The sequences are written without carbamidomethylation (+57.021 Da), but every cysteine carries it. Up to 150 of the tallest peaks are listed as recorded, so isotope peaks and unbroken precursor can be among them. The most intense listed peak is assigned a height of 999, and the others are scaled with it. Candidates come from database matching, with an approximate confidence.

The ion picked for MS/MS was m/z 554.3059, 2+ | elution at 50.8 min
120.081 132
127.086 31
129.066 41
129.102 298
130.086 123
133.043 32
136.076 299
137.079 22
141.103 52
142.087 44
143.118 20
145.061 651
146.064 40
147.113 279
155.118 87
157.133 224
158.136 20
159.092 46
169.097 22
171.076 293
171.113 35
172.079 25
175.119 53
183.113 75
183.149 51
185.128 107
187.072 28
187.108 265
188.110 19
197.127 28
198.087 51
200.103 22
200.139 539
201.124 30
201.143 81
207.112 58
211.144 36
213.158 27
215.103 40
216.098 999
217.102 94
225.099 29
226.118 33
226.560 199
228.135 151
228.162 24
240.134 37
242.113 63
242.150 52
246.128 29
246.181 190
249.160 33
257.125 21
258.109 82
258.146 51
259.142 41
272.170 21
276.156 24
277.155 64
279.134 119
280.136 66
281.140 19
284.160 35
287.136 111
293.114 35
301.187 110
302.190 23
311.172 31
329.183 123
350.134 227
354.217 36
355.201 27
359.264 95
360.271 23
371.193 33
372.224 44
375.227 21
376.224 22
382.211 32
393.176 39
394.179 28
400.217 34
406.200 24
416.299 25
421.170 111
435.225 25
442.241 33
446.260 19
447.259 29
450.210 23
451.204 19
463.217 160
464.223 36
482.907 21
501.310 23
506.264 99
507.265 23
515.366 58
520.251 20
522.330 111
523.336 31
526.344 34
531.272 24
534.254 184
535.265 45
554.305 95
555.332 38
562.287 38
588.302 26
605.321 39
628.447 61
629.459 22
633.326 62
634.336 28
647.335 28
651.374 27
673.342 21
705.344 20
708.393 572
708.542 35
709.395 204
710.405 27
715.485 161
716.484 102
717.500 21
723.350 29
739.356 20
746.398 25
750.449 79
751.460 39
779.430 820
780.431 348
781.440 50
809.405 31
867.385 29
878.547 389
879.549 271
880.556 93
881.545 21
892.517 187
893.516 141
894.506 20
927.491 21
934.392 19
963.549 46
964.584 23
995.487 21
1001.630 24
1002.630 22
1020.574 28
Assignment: SGALAGEYLVK - confident, 99%
Modifications: none; Molecular formula: C50H82N12O16; Calculated mass: 1106.5972 Da; Precursor error: +0.1 ppm; Explained intensity: 56%; Backbone bonds with an ion: 10 of 10; Protein match: L-glutamate gamma-semialdehyde dehydrogenase (Ferpe_1995, H9UEV0); Organism: Fervidobacterium pennivorans; Peptide ends: one end was not made by the enzyme; Order not shown by the fragments: none
Marked peaks:
147.113 y1
246.181 y2
359.264 y3
522.330 y4
651.374 y5
708.393 y6
779.430 y7
892.517 y8
963.549 y9
1020.574 y10
145.061 b2
216.098 b3
329.183 b4
400.217 b5
129.102 y1-18
130.086 y1-17
198.087 b3-18
311.172 b4-18
382.211 b5-18
301.187 a4
372.224 a5
554.305 prec^2+
129.066 int(GA)
157.133 int(AL-28)
185.128 int(AL)
187.072 int(GE)
213.158 int(LV)
242.150 int(GAL)
249.160 int(YL-28)
258.109 int(AGE)
277.155 int(YL)
293.114 int(EY)
350.134 int(GEY)
371.193 int(LAGE)
376.224 int(YLV)
406.200 int(EYL)
421.170 int(AGEY)
463.217 int(GEYL)
136.076 Y immonium
137.079 Y immonium isotope
146.064 b2 isotope
158.136 int(AL-28) isotope
217.102 b3 isotope
302.190 a4 isotope
464.223 int(GEYL) isotope
523.336 y4 isotope
709.395 y6 isotope
710.405 y6 2nd isotope
780.431 y7 isotope
781.440 y7 2nd isotope
893.516 y8 isotope

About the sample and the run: The sample derives from Fervidobacterium pennivorans DSM 9078. Recorded for this sample: strain: DSM 9078; genome: CP003260. Digest: trypsin. Acquired on Orbitrap Exploris 480.